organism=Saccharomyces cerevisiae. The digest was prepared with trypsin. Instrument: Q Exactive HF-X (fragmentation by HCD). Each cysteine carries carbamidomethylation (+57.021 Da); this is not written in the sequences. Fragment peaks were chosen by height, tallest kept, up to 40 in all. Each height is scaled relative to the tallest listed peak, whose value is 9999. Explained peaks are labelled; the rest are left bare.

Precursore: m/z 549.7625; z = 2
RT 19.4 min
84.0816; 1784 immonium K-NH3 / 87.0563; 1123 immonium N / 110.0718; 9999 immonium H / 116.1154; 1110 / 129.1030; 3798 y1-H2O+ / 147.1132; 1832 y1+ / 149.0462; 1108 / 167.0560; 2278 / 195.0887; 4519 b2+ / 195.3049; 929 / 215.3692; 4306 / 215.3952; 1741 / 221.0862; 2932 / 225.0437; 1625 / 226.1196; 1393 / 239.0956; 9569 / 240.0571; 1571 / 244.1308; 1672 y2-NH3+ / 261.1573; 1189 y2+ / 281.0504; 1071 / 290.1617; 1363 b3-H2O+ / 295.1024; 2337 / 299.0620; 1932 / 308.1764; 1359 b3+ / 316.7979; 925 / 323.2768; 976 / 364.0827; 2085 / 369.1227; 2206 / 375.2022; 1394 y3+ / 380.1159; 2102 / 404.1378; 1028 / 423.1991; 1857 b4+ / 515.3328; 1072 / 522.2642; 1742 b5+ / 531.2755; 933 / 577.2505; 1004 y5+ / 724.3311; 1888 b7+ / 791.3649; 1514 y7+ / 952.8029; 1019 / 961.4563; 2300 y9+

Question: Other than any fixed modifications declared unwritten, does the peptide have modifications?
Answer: None.

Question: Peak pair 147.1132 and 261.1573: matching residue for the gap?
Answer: Subtraction gives 114.0441, which matches the residue mass of asparagine (N) (114.0429).

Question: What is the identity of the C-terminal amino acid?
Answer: Lysine, i.e. K.

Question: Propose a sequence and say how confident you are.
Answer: HGIDVSDNNK
Assignment confidence: firm
Other candidates: none close

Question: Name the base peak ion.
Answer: The signal at m/z 110.0718 corresponds to immonium H, namely the immonium ion of histidine.